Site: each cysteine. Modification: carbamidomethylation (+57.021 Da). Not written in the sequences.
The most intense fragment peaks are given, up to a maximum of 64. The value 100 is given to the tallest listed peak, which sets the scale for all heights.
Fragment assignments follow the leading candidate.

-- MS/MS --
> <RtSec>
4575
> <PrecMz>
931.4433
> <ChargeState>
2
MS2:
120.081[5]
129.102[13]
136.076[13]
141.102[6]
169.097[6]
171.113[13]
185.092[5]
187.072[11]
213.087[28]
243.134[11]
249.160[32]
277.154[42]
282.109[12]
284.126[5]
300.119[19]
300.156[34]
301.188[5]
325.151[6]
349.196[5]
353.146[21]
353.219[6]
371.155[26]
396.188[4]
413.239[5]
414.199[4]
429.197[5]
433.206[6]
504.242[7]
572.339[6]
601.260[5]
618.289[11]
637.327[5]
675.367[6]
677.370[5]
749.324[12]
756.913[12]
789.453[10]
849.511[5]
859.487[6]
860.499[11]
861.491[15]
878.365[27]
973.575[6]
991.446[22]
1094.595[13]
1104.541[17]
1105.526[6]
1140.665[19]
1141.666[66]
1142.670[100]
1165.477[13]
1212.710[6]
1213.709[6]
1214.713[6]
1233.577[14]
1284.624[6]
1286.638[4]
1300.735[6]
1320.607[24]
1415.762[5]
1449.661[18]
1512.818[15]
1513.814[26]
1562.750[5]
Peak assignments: y4 433.206; y5 504.242; y6 618.289; y7 749.324; y8 878.365; y9 991.446; y10 1104.541; y11 1233.577; y12 1320.607; y13 1449.661; y14 1562.750; b2 171.113; b3 300.156; b4 413.239; y1-18 129.102; y6-17 601.260; internal GELE 429.197
Best hit: LGELESELIEMNANGDK, 99%
Modified residues: none
Formula: C77H128N20O31S
Calculated monoisotopic mass: 1860.8775 Da
Error: -2.9 ppm
Matched intensity: 26%
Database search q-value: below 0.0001
From protein: V-type proton ATPase subunit a (LOC101265176, A0A3Q7FE06)
Protein's organism: Solanum lycopersicum

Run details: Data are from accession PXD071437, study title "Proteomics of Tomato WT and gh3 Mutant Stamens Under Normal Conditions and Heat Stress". The specimen is from Solanum lycopersicum. Sample details: strain: Micro-Tom; material: stamens from 10 mm floral buds. Enzymatic digestion was performed using trypsin. The peptides were measured on Q Exactive.